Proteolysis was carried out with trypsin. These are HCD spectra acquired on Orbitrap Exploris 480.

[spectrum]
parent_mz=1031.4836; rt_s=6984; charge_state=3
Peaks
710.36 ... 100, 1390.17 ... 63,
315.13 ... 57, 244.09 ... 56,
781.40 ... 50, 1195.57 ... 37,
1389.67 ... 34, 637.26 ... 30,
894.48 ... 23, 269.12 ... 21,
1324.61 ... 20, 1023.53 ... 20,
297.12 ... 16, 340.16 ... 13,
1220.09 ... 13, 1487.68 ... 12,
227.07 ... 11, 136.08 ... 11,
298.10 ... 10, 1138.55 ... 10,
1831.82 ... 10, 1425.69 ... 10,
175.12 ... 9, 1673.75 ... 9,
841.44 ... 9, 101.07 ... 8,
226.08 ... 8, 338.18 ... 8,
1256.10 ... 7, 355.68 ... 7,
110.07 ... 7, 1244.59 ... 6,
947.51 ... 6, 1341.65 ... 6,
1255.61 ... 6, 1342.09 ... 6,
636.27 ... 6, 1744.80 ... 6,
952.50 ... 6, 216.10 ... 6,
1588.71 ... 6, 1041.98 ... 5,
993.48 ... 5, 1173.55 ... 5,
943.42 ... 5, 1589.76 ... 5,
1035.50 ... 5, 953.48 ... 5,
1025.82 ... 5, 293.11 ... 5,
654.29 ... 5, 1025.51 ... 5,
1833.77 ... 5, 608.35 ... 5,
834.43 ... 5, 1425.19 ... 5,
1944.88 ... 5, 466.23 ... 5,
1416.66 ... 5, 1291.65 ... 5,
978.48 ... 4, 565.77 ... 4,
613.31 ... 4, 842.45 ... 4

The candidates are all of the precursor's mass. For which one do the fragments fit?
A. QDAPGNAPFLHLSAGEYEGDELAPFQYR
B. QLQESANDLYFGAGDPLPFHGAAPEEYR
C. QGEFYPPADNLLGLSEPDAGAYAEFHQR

Answer A: QDAPGNAPFLHLSAGEYEGDELAPFQYR. Matched fragment ions of the b and y series: 24 for A, 2 for B and 3 for C.

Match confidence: 0.99
Interpreted peaks: 175.12 is y1 | 338.18 is y2 | 466.23 is y3 | 613.31 is y4 | 710.36 is y5 | 355.68 is y5 2+ | 781.40 is y6 | 894.48 is y7 | 1023.53 is y8 | 1138.55 is y9 | 1195.57 is y10 | 1324.61 is y11 | 1487.68 is y12 | 1673.75 is y14 | 1744.80 is y15 | 1831.82 is y16 | 1944.88 is y17 | 1220.09 is y21 2+ | 1255.61 is y22 2+ | 1389.67 is y25 2+ | 1425.19 is y26 2+ | 244.09 is b2 | 315.13 is b3 | 654.29 is b7 | 1416.66 is y26-NH3 2+ | 226.08 is b2-H2O | 227.07 is b2-NH3 | 297.12 is b3-H2O | 298.10 is b3-NH3 | 636.27 is b7-H2O | 637.26 is b7-NH3 | 993.48 is b10-H2O | 565.77 is b11-H2O 2+ | 1244.59 is b12-NH3 | 101.07 is a1 | 216.10 is a2 | 1025.82 is precursor-NH3 3+ | 269.12 is int. PGN | 293.11 is int. EY | 340.16 is int. APGN | 608.35 is int. PFLHL | 110.07 is immonium H | 136.08 is immonium Y | 1390.17 is y25 2+ isotope | 1425.69 is y26 2+ isotope